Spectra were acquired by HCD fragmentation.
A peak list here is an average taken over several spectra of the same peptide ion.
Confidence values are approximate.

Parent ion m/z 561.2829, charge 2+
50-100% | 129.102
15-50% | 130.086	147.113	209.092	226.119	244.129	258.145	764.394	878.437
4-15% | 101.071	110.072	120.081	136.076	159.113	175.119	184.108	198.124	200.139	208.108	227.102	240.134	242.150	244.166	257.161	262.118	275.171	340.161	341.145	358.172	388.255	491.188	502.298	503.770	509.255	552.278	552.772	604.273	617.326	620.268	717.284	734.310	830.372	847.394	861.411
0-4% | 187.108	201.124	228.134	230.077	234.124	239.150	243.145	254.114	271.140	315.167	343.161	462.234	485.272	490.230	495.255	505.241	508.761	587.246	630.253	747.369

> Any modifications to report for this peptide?
No modification to report.

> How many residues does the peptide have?
It contains 9 residues.

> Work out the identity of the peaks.
147.113 -> y1 +K, 275.171 -> y2 +Q, 388.255 -> y3 +I, 502.298 -> y4 +N, 617.326 -> y5 +D, 764.394 -> y6 +F, 878.437 -> y7 +N, 503.770 -> y8²⁺ +K, 244.129 -> b2 +DK, 358.172 -> b3 +N, 505.241 -> b4 +F, 620.268 -> b5 +D, 734.310 -> b6 +N, 847.394 -> b7 +I, 129.102 -> y1-H2O, 130.086 -> y1-NH3, 257.161 -> y2-H2O, 258.145 -> y2-NH3, 485.272 -> y4-NH3, 747.369 -> y6-NH3, 861.411 -> y7-NH3, 495.255 -> y8-NH3²⁺, 226.119 -> b2-H2O, 227.102 -> b2-NH3, 340.161 -> b3-H2O, 341.145 -> b3-NH3, 717.284 -> b6-NH3, 830.372 -> b7-NH3, 552.278 -> parent-H2O²⁺, 552.772 -> parent-NH3²⁺, 200.139 -> NI-CO internal, 228.134 -> NI internal, 230.077 -> DN internal, 234.124 -> NF-CO internal, 242.150 -> IQ internal, 243.145 -> KN internal, 262.118 -> NF internal, 343.161 -> DNI internal, 490.230 -> FDNI internal, 491.188 -> NFDN internal, 101.071 -> Imm-Q, 120.081 -> Imm-F

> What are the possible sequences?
{"DKNFDNIQK": 0.99}

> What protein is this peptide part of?
Respiratory nitrate reductase 1 beta chain (narH, P11349), residues 158 to 166.

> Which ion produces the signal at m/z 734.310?
The peak at m/z 734.310 is the ion b6, which here means the first 6 residues (DKNFDN), charge 1+.